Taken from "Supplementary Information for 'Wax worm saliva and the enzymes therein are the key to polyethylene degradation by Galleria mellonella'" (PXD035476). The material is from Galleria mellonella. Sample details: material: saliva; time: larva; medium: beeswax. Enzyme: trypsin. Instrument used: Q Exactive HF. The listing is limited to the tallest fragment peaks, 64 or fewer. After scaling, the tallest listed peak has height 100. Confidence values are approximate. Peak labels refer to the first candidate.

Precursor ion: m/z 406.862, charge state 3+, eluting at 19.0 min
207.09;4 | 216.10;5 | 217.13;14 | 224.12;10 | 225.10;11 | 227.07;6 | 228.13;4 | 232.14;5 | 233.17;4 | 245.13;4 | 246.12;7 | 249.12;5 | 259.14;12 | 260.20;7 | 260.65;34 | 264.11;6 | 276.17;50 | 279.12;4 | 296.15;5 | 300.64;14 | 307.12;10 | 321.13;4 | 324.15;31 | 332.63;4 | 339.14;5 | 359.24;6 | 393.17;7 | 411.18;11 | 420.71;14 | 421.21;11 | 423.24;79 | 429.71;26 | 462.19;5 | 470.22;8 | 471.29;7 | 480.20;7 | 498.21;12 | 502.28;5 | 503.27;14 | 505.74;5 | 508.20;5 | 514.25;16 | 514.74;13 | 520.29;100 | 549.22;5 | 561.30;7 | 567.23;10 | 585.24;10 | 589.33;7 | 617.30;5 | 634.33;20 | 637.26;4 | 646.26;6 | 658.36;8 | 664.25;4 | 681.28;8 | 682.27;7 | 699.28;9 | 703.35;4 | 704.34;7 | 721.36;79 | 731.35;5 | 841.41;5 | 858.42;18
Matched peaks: 276.17: y2 +TR, 423.24: y3 +F, 520.29: y4 +P, 260.65: y4++, 634.33: y5 +N, 721.36: y6 +S, 858.42: y7 +H, 429.71: y7++, 498.21: b4, 585.24: b5 +S, 699.28: b6 +N, 259.14: y2-NH3, 502.28: y4-H2O, 503.27: y4-NH3, 617.30: y5-NH3, 703.35: y6-H2O, 704.34: y6-NH3, 420.71: y7-H2O++, 421.21: y7-NH3++, 514.25: y8-NH3++, 480.20: b4-H2O, 567.23: b5-H2O, 681.28: b6-H2O, 470.22: a4, 207.09: HS-H2O internal, 217.13: PF-CO internal, 225.10: HS internal, 245.13: PF internal, 249.12: FT internal, 296.15: WH-CO internal, 321.13: HSN-H2O internal, 324.15: WH internal, 339.14: HSN internal, 393.17: SWH-H2O internal, 411.18: SWH internal
Leading candidate: SSWHSNPFTR
Match confidence: 99%
Calculated mass: 1217.5578 Da | Intensity explained: 78% | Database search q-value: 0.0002 | Stretches of unproven order: S1-W3, T9-R10